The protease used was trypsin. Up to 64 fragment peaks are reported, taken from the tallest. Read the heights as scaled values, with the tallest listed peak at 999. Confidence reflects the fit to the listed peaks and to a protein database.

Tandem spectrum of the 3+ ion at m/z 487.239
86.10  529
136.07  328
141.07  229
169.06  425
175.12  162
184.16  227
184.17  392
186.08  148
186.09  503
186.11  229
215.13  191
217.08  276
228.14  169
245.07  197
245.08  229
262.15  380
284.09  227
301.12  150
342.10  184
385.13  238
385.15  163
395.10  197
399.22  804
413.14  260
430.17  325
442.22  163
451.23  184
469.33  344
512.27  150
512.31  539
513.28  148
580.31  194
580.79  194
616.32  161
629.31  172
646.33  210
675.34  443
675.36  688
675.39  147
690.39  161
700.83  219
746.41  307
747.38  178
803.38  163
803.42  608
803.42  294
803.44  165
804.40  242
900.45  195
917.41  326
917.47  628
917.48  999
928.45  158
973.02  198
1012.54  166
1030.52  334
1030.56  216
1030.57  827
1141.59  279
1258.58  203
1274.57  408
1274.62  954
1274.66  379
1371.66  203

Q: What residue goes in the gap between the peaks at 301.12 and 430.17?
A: The separation is 129.05, consistent with glutamate (E) at residue mass 129.04.

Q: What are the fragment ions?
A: 175.12 -> y1, 262.15 -> y2, 399.22 -> y3, 512.31 -> y4, 675.36 -> y5, 746.41 -> y6, 803.42 -> y7, 917.47 -> y8, 1030.56 -> y9, 580.31 -> y10++, 1274.62 -> y11, 186.09 -> b2, 301.12 -> b3, 430.17 -> b4, 900.45 -> y8-NH3, 1012.54 -> y9-H2O, 1141.59 -> y10-H2O, 629.31 -> y11-NH3++, 1371.66 -> y12-NH3, 169.06 -> b2-NH3, 284.09 -> b3-NH3, 413.14 -> b4-NH3, 228.14 -> internal IN, 245.08 -> internal DE, 86.10 -> immonium L/I

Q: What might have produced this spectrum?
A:
1. ANDEINGAYIHSR	0.99

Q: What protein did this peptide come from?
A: Uncharacterized protein (XELAEV_18039196mg, A0A974C7B9), residues 158 to 170 (other genes whose proteins hold it: 1).

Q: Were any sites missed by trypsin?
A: Zero.

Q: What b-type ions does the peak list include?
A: b2, b3 and b4.

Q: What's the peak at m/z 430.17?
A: The ion at m/z 430.17 is b4, corresponding to the first 4 residues (ANDE), charge 1+.